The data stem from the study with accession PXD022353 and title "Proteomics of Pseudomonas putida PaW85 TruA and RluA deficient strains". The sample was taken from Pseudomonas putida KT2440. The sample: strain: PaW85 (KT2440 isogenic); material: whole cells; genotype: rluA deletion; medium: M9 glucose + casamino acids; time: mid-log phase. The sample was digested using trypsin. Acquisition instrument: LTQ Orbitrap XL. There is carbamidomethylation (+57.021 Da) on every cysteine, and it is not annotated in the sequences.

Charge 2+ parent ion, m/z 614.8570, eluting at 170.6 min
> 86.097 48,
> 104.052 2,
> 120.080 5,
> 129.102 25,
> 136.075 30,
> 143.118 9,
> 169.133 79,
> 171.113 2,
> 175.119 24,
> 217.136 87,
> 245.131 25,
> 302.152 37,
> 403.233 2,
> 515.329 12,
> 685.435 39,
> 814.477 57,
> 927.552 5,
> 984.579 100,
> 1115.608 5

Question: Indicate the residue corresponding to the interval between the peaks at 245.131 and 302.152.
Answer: The difference is 57.021, which corresponds to glycine (G), residue mass 57.021.

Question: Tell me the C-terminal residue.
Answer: Arginine [R].

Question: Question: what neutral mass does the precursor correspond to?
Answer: The value is 1227.699 Da, the product of (m/z − 1.00728) and 2.

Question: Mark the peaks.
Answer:
175.119	y1 +R
515.329	y4 +QIV
685.435	y6 +AV
814.477	y7 +E
927.552	y8 +L
984.579	y9 +G
245.131	b2 +LM
302.152	b3 +G
217.136	a2
143.118	int(GL-28)
171.113	int(GL)
86.097	immonium L/I
104.052	immonium M

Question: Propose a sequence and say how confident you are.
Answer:
- LMGLEAVQIVR [high, 99%]

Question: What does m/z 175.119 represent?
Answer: It is y1 at m/z 175.119: the last residue (R), charge 1+.

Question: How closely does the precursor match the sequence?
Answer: Calculated m/z: 614.8577; error: -1.2 ppm.